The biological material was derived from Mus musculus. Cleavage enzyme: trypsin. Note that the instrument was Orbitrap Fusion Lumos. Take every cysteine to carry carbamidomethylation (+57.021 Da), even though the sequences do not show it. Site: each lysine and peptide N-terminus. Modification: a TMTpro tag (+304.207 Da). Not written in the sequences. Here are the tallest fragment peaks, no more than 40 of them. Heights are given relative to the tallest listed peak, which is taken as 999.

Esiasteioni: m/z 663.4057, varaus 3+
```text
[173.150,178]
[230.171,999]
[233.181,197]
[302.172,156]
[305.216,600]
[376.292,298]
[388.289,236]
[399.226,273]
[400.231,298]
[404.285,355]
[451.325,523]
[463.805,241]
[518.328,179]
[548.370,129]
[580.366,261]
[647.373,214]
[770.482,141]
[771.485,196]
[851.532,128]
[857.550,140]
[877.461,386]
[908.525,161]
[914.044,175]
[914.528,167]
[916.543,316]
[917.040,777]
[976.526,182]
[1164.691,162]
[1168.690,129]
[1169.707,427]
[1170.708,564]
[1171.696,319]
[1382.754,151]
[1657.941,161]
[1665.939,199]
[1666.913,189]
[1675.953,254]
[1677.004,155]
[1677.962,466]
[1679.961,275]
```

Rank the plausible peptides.
VNETEVKEK
Chance of being right: 0.99
Runners-up: n/a

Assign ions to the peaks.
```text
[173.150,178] none
[230.171,999] none
[233.181,197] none
[302.172,156] none
[305.216,600] tag ion
[376.292,298] a1
[388.289,236] none
[399.226,273] none
[400.231,298] none
[404.285,355] b1
[451.325,523] y1
[463.805,241] none
[518.328,179] b2
[548.370,129] none
[580.366,261] y2
[647.373,214] b3
[770.482,141] none
[771.485,196] none
[851.532,128] none
[857.550,140] none
[877.461,386] b5
[908.525,161] none
[914.044,175] none
[914.528,167] none
[916.543,316] none
[917.040,777] none
[976.526,182] b6
[1164.691,162] none
[1168.690,129] none
[1169.707,427] none
[1170.708,564] none
[1171.696,319] none
[1382.754,151] none
[1657.941,161] none
[1665.939,199] none
[1666.913,189] none
[1675.953,254] none
[1677.004,155] none
[1677.962,466] none
[1679.961,275] none
```

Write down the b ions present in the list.
b1, b2, b3, b5 and b6.

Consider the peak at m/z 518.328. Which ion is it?
m/z 518.328 is due to b2, that is, the first 2 residues (VN), charge 1+.

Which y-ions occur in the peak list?
y1 and y2.

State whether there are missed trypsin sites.
1, namely after K7.